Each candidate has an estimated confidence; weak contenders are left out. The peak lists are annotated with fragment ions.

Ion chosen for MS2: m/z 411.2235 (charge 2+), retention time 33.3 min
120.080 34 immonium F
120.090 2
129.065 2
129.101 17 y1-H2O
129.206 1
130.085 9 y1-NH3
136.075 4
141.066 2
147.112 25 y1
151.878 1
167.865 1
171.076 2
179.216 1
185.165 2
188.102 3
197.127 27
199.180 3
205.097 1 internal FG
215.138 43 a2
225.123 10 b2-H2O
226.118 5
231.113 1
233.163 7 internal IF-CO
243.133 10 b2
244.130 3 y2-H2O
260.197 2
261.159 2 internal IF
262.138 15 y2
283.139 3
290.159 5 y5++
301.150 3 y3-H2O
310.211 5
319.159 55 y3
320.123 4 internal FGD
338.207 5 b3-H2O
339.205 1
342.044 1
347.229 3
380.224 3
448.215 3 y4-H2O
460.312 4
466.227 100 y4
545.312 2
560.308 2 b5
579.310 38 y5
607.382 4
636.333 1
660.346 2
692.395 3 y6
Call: ELIFGDK - confident
Mods: none
Calculated monoisotopic mass: 820.4331 Da
Error: -0.8 ppm
Bond coverage: 6 of 6
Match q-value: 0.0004
Source protein: Nuclear pore protein (npp-13, Q9BKT9)
Protein positions: 171-177
Taxon: Caenorhabditis elegans
Observed mass: 820.432 Da
Order not shown by the fragments: none

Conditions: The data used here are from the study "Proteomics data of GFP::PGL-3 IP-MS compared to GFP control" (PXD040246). Species sampled: Caenorhabditis elegans. Sample conditions: material: embryos; treatment: heat stress (26 °C); extract: GFP-Trap immunoprecipitation. Proteins were digested with trypsin. Acquired on Orbitrap Exploris 480 with HCD.